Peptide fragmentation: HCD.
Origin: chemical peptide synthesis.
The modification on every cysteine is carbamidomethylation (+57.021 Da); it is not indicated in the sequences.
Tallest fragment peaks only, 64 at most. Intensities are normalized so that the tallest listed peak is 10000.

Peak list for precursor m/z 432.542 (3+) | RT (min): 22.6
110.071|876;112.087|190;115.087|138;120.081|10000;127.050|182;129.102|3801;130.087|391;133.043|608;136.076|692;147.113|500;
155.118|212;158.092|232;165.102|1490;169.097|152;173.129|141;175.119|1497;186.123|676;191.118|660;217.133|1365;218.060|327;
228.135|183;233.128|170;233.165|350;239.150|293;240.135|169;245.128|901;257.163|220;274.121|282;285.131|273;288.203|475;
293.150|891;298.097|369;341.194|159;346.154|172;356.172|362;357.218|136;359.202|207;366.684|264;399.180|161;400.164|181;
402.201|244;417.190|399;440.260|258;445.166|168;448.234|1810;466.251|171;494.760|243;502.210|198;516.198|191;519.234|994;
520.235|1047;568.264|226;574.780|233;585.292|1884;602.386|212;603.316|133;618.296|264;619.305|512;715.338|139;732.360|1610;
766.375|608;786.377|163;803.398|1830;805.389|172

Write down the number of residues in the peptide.
10 residues long.

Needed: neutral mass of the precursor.
1294.604 Da, found by subtracting 1.00728 from the m/z and multiplying the difference by 3.

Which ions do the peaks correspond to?
| m/z | ion |
|---|---|
| 175.119 | y1 +R |
| 288.203 | y2 +L |
| 448.234 | y3 +C |
| 585.292 | y4 +H |
| 293.150 | y4²⁺ |
| 732.360 | y5 +F |
| 366.684 | y5²⁺ |
| 803.398 | y6 +A |
| 402.201 | y6²⁺ |
| 466.251 | y7²⁺ +K |
| 494.760 | y8²⁺ +G |
| 574.780 | y9²⁺ +C |
| 356.172 | b6²⁺ |
| 158.092 | y1-NH3 |
| 568.264 | y4-NH3 |
| 715.338 | y5-NH3 |
| 786.377 | y6-NH3 |
| 274.121 | b5-NH3²⁺ |
| 186.123 | GK internal |
| 218.060 | CG internal |
| 257.163 | GKA internal |
| 298.097 | HC internal |
| 346.154 | CGK internal |
| 417.190 | CGKA internal |
| 445.166 | FHC internal |
| 110.071 | H immonium |
| 112.087 | R-NH3 immonium |
| 120.081 | F immonium |
| 133.043 | C(cam) immonium |

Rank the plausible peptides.
#1 FCGKAFHCLR: 99%